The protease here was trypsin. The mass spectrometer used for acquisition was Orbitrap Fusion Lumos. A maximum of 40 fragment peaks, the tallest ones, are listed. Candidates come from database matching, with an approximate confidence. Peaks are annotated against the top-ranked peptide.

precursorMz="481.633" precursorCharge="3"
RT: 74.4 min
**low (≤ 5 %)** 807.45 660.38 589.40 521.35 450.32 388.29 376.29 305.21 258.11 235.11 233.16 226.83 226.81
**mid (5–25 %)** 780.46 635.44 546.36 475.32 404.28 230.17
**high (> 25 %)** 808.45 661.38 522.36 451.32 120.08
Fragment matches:
451.32: y1 +K(+304.21)
522.36: y2 +A
635.44: y3 +L
404.28: b1 +(+304.21)-V
475.32: b2 +A
546.36: b3 +A
661.38: b4 +D
808.45: b5 +F
376.29: a1
780.46: a5
258.11: internal AAD
120.08: immonium F
305.21: whole tag
Possible peptides:
  (+304.21)-VAADFLAK(+304.21) (confidence 0.99)
Mods: a TMTpro tag on the N-terminus and a TMTpro tag on K8
Calculated monoisotopic mass: 1441.8790 Da
Matched intensity: 92%
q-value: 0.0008
Order not shown by the fragments: none